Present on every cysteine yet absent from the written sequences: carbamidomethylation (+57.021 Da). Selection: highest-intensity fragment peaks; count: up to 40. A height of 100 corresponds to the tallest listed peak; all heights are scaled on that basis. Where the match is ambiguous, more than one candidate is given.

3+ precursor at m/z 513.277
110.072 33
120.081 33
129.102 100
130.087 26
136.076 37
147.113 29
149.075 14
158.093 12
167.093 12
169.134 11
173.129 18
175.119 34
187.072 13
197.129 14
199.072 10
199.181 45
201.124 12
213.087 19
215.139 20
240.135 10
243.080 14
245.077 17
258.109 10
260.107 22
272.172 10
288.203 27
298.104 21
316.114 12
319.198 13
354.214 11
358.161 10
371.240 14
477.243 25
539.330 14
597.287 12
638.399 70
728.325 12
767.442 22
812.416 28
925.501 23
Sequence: LLEDAALSKYDATK
Probability correct: 0.90
Close rivals: nothing close
Mods: none; Calculated monoisotopic mass: 1536.8035 Da; Intensity explained: 41%; Protein match: SWI/SNF-related matrix-associated actin-dependent regulator of chromatin subfamily D member 1 (Smarcd1, Q61466); Neutral mass: 1536.809 Da
Labelled peaks:
129.102 → y1-18
130.087 → y1-17
136.076 → imm Y
147.113 → y1
199.181 → a2
258.109 → internal-DAA
298.104 → internal-EDA-18
316.114 → internal-EDA
319.198 → y3
358.161 → internal-LED
597.287 → y5
812.416 → y7
925.501 → y8

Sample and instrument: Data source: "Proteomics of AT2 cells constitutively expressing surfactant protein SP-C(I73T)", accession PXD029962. This one is from Mus musculus. Sample details: strain: C57BL/6J; material: isolated lung alveolar type 2 cells; genotype: wild type (WT/CreERT). The digest was prepared with trypsin. MS2 spectra: HCD, acquired on Q Exactive HF.